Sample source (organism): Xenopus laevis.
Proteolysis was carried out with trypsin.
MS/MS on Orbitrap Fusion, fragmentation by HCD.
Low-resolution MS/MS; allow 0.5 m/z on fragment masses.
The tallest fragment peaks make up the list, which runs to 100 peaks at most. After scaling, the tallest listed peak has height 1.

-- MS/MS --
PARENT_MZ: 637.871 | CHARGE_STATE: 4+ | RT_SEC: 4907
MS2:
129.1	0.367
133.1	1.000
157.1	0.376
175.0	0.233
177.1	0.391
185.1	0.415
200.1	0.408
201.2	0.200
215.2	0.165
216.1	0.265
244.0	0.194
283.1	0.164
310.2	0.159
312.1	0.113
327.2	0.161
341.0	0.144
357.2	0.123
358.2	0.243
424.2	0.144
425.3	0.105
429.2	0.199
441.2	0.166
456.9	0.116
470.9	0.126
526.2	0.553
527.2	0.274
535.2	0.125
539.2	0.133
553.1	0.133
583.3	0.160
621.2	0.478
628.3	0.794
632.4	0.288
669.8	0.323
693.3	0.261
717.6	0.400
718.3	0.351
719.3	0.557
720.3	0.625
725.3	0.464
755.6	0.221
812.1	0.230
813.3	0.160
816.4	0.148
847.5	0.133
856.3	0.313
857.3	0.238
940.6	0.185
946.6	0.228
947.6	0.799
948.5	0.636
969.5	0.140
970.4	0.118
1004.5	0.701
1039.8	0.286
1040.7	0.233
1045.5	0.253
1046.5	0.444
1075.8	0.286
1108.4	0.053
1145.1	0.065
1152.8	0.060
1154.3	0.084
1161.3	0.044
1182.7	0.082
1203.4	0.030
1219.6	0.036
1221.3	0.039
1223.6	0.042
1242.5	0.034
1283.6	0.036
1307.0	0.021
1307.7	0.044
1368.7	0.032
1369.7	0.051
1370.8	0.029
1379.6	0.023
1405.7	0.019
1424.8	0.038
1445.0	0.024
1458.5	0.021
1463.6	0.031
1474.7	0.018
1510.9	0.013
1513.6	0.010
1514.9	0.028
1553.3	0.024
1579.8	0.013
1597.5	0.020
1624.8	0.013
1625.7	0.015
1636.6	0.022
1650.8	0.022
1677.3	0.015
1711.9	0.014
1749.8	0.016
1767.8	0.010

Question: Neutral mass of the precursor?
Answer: Neutral mass: 2547.455 Da; formula: (m/z − 1.00728) × 4.

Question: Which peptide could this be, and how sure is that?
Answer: LATNAAITVLRVDQIIMAKPAGGPK [99%]

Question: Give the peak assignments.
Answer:
  244.0 y2 +PK
  358.2 y4 +GG
  429.2 y5 +A
  215.2 y5^2
  526.2 y6 +P
  725.3 y8 +AK
  856.3 y9 +M
  969.5 y10 +I
  1424.8 y14
  847.5 y16^2 +LR
  947.6 y18^2 +TV
  1004.5 y19^2 +I
  1039.8 y20^2 +A
  1182.7 y23^2 +TNA
  185.1 b2 +LA
  1223.6 b12
  1579.8 b15 +DQI
  129.1 y1-H2O
  283.1 y3-H2O
  341.0 y4-NH3
  1307.7 y13-H2O
  157.1 a2
  669.8 b13^2 or y19^3

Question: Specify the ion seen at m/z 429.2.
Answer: m/z 429.2 is identified as y5, representing the last 5 residues (AGGPK), charge 1+.

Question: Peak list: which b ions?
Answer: b2, b12 and b15.

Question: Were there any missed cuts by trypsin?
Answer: After R11; 1 in total.

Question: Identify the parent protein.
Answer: T-complex protein 1 subunit theta (Q4QR49), residues 510 to 534 (shared; other genes: 3).